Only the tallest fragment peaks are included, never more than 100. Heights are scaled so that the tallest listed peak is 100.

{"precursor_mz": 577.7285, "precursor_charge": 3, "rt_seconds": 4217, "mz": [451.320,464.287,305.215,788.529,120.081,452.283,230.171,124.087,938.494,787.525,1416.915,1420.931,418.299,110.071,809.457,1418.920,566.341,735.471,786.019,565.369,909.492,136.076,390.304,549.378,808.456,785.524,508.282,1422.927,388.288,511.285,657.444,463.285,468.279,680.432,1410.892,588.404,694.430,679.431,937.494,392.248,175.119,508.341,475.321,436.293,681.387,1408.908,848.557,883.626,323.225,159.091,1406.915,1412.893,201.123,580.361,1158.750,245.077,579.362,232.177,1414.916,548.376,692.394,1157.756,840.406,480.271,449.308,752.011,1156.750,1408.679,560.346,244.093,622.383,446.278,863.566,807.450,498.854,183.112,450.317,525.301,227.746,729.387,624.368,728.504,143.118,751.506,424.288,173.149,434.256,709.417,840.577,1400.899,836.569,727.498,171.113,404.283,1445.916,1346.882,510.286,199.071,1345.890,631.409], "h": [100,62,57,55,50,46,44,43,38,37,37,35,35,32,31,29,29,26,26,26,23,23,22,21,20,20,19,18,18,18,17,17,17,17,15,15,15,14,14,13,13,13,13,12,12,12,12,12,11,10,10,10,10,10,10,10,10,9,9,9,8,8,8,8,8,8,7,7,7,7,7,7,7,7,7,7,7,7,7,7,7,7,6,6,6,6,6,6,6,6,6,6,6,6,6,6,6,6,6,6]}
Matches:
#1 [+304.2071]-FLGLIK[+304.2071]K[+304.2071] [50%]
#2 [+304.2071]-FLGLLK[+304.2071]K[+304.2071] [50%]
Leucine and isoleucine cannot be told apart here.
Measured neutral mass: 1730.164 Da
Peak annotations (best match): Imm-F (120.08), tag ion (305.22), a1+ (424.29), y1+ (451.32), b1+ (452.28), y3++ (498.85), b2+ (565.37), b3+ (622.38), b4+ (735.47), b5+ (848.56), y2+ (883.63)

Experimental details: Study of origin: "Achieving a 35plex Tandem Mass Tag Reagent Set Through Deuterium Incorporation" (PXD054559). Species of origin: Homo sapiens. Conditions of this sample: material: cells. Enzyme: trypsin. Fragmented by HCD.